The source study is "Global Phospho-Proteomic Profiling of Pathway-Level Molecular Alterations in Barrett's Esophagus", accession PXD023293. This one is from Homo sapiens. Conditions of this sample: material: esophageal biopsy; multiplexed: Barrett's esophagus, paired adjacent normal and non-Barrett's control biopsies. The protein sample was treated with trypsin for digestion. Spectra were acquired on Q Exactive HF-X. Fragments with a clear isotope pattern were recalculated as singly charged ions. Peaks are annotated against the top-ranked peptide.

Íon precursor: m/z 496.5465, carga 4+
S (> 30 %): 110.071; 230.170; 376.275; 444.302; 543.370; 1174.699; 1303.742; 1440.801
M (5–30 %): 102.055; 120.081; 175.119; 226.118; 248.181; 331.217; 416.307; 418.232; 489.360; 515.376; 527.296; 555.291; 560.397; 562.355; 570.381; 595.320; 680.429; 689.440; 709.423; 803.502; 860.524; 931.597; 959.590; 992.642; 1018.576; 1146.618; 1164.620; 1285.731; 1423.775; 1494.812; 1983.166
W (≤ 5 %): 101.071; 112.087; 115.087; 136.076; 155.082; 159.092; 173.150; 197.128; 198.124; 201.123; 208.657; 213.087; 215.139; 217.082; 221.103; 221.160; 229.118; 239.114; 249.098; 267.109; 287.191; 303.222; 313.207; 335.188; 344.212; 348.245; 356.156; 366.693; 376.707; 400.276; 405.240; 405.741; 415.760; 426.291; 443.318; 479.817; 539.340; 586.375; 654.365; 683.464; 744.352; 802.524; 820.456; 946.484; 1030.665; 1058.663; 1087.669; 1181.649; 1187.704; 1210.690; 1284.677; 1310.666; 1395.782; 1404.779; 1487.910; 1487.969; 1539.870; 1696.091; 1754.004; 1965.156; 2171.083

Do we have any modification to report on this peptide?
Yes, it bears a TMT 6/10/11-plex tag on the N-terminus and a TMT 6/10/11-plex tag on K13.

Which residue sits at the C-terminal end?
Lysine, symbol K.

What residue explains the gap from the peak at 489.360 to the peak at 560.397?
A difference of 71.037 is observed; it matches alanine (A), residue mass 71.037.

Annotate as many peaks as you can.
{"imm E": 102.055, "imm H": 110.071, "imm R-17": 112.087, "internal-ES": 217.082, "cleaved tag": 230.170, "internal-HE-28": 239.114, "internal-HE-18": 249.098, "internal-HE": 267.109, "a1": 303.222, "b1": 331.217, "y1": 376.275, "b5(2+)": 405.240, "a2": 416.307, "b2-18": 426.291, "b2": 444.302, "y6(2+)": 479.817, "y2": 489.360, "a3": 515.376, "b3": 543.370, "y3": 560.397, "b4": 680.429, "y4": 689.440, "y5": 802.524, "y7": 1087.669, "b8-17": 1164.620, "y8": 1174.699, "b8": 1181.649, "y9-18": 1285.731, "y9": 1303.742, "a10": 1395.782, "b10": 1423.775, "y10": 1440.801, "b11": 1494.812, "y11": 1539.870, "prec": 1983.166}

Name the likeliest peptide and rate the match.
[+229.1629]-TIVHESERLEALK[+229.1629]
Chance of being right: 0.99

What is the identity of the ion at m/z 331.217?
Identity of m/z 331.217: b1 - the first residue (T), charge 1+.